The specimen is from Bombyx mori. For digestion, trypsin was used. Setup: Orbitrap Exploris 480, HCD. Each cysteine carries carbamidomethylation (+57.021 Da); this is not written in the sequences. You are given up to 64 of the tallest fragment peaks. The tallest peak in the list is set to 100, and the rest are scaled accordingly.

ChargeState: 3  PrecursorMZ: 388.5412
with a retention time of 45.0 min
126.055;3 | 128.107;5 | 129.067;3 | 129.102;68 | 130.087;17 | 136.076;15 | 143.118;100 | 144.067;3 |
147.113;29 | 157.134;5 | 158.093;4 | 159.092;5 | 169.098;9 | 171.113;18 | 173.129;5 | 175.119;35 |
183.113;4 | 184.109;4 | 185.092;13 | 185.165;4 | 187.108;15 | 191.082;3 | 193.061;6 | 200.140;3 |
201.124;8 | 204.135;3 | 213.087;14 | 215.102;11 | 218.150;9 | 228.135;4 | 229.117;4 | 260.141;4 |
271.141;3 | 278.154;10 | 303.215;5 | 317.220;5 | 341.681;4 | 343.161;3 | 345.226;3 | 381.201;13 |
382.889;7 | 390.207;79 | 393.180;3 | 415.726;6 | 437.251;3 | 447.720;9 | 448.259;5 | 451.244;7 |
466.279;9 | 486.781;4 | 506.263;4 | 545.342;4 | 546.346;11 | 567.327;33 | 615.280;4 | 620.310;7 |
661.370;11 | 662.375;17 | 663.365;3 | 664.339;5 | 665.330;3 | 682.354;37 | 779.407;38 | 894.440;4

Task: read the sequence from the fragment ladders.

The precursor at m/z 388.5412, charge 3+, has a neutral mass of 1162.602 Da.

y ions, from the C-terminus, starting at water plus a proton (19.018):
y1 175.119: +156.101 = R
y2 303.215: +128.096 = K
y3 466.279: +163.064 = Y
y4 567.327: +101.048 = T
y5 682.354: +115.027 = D
y6 779.407: +97.053 = P
y7 894.440: +115.033 = D
What is left from the last y ion to MH+: 269.17 = possibly L/I + R

Combined: [269.17 Da]DPDTYKR. These steps give only the mass of each gap.

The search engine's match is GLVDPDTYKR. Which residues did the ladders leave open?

GLV weighs 269.174, for the gap of 269.17.
Its calculated mass is 1162.598 Da, and the precursor gives 1162.602.

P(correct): 0.99
Interpreted peaks:
136.076,Y immonium
143.118,a2
158.093,y1-NH3
171.113,b2
175.119,y1
185.092,internal-DP-CO
187.108,internal-VD-CO
213.087,internal-DP
215.102,internal-VD
303.215,y2
341.681,y5(2+)
381.201,y6-H2O(2+)
390.207,y6(2+)
447.720,y7(2+)
466.279,y3
567.327,y4
664.339,y5-H2O
665.330,y5-NH3
682.354,y5
779.407,y6
894.440,y7